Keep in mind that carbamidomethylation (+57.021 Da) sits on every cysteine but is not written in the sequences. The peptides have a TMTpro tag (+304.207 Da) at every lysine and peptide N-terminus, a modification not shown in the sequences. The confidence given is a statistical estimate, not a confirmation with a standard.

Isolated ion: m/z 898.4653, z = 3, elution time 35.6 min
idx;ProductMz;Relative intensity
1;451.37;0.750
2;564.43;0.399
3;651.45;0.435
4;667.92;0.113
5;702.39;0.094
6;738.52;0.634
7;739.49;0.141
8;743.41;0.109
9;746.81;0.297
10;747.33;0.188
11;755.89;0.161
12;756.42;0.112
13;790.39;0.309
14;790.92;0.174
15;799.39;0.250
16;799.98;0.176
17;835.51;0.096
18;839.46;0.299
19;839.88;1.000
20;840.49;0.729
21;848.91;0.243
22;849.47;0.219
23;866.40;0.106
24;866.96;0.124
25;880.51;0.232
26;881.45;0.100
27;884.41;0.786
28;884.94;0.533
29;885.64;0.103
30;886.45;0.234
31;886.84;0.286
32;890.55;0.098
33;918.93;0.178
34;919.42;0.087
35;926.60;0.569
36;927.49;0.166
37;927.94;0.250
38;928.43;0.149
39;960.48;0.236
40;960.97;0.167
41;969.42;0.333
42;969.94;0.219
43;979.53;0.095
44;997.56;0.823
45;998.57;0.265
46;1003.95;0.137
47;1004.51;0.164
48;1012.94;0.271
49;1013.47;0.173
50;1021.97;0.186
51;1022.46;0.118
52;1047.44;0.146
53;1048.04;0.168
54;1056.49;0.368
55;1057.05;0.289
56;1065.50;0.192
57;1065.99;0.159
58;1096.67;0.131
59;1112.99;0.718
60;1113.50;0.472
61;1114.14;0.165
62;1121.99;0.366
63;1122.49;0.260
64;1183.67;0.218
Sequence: EATHSSGFSGSSASVASTSSIK
How sure: almost certain
Modified residues: only the fixed ones; Calculated monoisotopic mass: 2692.3801 Da; Mass error: -2.2 ppm; Bonds covered: 9 of 21; Source protein: Mitotic checkpoint serine/threonine-protein kinase BUB1 beta (BUB1B, O60566); Observed mass: 2692.374 Da; Stretches of unproven order: E1-A13
Fragment matches:
m/z 451.37: y1+
m/z 564.43: y2+
m/z 651.45: y3+
m/z 738.52: y4+
m/z 739.49: y4+ isotope
m/z 743.41: b4+ or y13++
m/z 755.89: b13++
m/z 790.39: b14-H2O++
m/z 799.39: b14++
m/z 839.46: y5+
m/z 848.91: b15++
m/z 884.41: b16++
m/z 926.60: y6+
m/z 927.49: y6+ isotope
m/z 927.94: b17++
m/z 997.56: y7+
m/z 998.57: y7+ isotope
m/z 1021.97: b19++
m/z 1056.49: b20-H2O++
m/z 1065.50: b20++
m/z 1096.67: y8+
m/z 1121.99: b21++
m/z 1183.67: y9+

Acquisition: Material from Homo sapiens was analysed. Experimental condition: strain: Ramos; material: cells; extract: streptavidin enrichment of probe-labelled proteins (protein-directed ABPP); method: TMT multiplex, MS3, Orbitrap; multiplexed conditions: DMSO or competitors FWG-1A, FWG-1B, FWG-2A, FWG-2B (50 µM, 3 h) followed by alkyne probes FWG-3A, FWG-3B, FWG-4A, FWG-4B (10 µM, 1 h); fraction: 07. Enzyme used for proteolysis: trypsin. Fragmentation mode: CID. Fragment masses are of low resolution, good to about 0.5 m/z.